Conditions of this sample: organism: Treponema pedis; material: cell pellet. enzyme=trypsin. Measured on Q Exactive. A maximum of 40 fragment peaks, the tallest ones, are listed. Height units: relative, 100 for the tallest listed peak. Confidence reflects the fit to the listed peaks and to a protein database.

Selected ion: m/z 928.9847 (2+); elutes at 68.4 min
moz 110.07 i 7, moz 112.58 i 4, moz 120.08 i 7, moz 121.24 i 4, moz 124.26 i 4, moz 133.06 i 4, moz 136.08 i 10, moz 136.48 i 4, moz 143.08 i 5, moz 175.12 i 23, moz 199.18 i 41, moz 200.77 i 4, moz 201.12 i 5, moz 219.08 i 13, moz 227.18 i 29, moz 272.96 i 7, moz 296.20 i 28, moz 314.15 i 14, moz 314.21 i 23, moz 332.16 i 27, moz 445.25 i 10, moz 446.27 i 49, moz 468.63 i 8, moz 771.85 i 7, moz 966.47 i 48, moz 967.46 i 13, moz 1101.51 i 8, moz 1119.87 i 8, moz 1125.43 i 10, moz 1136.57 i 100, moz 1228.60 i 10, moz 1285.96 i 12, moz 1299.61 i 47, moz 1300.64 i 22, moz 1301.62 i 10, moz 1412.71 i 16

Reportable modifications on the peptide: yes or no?
None to report.

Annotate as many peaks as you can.
175.12: y1 +R, 446.27: y4 +IAS, 966.47: y9, 1136.57: y11 +GL, 1412.71: y13 +LY, 227.18: b2 +II, 314.21: b3 +S, 445.25: b4 +M, 296.20: b3-H2O, 199.18: a2, 201.12: internal IS, 219.08: internal SM, 314.15: internal ISM-H2O, 332.16: internal ISM, 120.08: imm. F, 136.08: imm. Y

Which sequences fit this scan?
IISMLYGLGSNFDIASR
Confidence in the match: 99%